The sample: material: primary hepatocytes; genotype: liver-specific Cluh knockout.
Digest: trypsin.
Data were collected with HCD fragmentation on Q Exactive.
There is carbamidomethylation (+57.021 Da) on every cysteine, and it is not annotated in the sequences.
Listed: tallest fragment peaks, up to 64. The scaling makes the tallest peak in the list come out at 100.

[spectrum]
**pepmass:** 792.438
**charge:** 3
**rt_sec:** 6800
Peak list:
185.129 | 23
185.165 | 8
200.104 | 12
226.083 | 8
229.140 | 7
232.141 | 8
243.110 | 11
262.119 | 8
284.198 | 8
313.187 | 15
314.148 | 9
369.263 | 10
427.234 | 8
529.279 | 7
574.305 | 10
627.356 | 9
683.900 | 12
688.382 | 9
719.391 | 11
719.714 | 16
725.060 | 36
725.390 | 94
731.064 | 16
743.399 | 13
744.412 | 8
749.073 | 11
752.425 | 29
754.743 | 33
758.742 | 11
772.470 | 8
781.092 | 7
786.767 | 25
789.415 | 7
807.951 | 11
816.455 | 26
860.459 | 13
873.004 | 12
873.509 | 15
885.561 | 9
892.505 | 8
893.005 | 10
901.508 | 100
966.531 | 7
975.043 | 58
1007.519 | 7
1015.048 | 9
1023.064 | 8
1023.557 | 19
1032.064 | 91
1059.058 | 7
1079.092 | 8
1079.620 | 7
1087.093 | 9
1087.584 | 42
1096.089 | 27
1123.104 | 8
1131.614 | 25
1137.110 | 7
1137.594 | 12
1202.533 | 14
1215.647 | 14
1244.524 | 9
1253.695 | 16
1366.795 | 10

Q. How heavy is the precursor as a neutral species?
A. The m/z less the proton mass (1.00728), all multiplied by 3, is 2374.292 Da.

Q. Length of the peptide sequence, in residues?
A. It contains 21 residues.

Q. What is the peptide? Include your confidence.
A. IAQNFGLQHLSSGHLLRENLK
Estimated probability: 0.99

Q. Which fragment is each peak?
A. 185.129 -> b2, 200.104 -> AQ internal, 243.110 -> QN internal, 262.119 -> NF internal, 313.187 -> b3, 314.148 -> AQN internal, 427.234 -> b4, 574.305 -> b5, 627.356 -> y11++, 683.900 -> y12++, 688.382 -> y18+++, 731.064 -> y19+++, 744.412 -> b7, 752.425 -> y13++, 754.743 -> y20+++, 772.470 -> y6, 786.767 -> precursor-NH3+++, 807.951 -> y14-NH3++, 816.455 -> y14++, 873.004 -> y15++, 873.509 -> y15++ isotope, 885.561 -> y7, 892.505 -> y16-H2O++, 893.005 -> y16-NH3++, 901.508 -> y16++, 966.531 -> y17-NH3++, 975.043 -> y17++, 1023.064 -> y18-H2O++, 1023.557 -> y18-NH3++, 1032.064 -> y18++, 1079.620 -> y9, 1087.093 -> y19-H2O++, 1087.584 -> y19-NH3++, 1096.089 -> y19++, 1123.104 -> y20-NH3++, 1131.614 -> y20++, 1253.695 -> y11, 1366.795 -> y12